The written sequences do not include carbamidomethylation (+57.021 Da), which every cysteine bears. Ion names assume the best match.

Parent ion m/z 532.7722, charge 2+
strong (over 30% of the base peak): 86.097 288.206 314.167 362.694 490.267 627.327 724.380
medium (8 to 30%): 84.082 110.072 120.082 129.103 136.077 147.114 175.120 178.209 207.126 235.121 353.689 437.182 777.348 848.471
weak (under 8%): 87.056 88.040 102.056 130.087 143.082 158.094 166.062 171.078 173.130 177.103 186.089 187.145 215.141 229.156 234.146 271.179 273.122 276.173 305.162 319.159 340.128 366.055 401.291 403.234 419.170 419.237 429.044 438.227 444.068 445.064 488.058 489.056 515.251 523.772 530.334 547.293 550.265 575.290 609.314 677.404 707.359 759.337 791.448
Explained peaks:
mz,ion
288.206,y2
403.234,y3
490.267,y4
575.290,b5
777.348,b7
271.179,y2-NH3
759.337,b7-H2O
547.293,a5
523.772,p-H2O(2+)
86.097,imm(L/I)
87.056,imm(N)
120.082,imm(F)
Ranked matches:
#1 [Acetyl]-ALSNFSN[Deamidated]RI | 99%
PTMs: acetylation on the N-terminus and deamidation on N7
Theoretical neutral mass: 1063.5298 Da
Mass error: +0.0 ppm
Bonds covered: 3 of 8
Precursor neutral mass: 1063.530 Da

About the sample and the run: The sample was taken from Borreliella burgdorferi. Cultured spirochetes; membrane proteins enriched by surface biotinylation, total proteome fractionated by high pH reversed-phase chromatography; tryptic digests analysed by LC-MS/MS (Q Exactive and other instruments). Experimental condition: run type: fraction series; strain: B31-5A4; extract: total proteome, high pH reversed-phase fractionation; fraction: fraction 13.